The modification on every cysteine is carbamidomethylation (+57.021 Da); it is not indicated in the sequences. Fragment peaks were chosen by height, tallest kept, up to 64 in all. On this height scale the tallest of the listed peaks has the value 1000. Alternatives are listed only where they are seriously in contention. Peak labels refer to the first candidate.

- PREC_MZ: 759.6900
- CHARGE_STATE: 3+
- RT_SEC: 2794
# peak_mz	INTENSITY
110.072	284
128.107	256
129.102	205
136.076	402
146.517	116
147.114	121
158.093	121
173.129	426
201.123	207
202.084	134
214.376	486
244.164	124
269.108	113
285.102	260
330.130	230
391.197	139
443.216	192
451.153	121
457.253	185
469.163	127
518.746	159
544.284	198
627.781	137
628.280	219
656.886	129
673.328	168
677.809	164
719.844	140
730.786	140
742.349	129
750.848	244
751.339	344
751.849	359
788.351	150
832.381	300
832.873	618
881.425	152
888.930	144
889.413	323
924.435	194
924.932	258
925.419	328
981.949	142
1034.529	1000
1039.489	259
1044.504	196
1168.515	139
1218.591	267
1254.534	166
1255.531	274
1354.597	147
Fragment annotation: y4 = 457.253 | y5 = 544.284 | y6 = 673.328 | y7 = 788.351 | y8 = 925.419 | y10 = 1168.515 | y11 = 1255.531 | y11++ = 628.280 | y12 = 1354.597 | y12++ = 677.809 | y13++ = 751.339 | y14++ = 832.873 | y15++ = 889.413 | y16++ = 924.932 | y17++ = 981.949 | b2 = 201.123 | y1-NH3 = 158.093 | a2 = 173.129 | internal-SN = 202.084 | Imm-H = 110.072 | Imm-Y = 136.076
Candidate: VTNNALYFVSNEHN(deam)ESPGQR (0.95)
Molecular formula: C97H145N29O35
Calculated mass: 2276.0458 Da
Precursor error: +1.0 ppm
Explained intensity: 44%
Bonds covered: 14 of 19
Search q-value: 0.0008
From protein: Acta1 protein (dpp4, B5DDZ4)
Organism: Danio rerio
Measured neutral mass: 2276.048 Da
Order not fixed by the main ion series: V1-T2, N11-E12, P17-R20

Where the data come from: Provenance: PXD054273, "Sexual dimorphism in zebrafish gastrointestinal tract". Sample organism: Danio rerio. Sample details: material: gastrointestinal tract. Protease used: trypsin. Acquired on Q Exactive HF with HCD.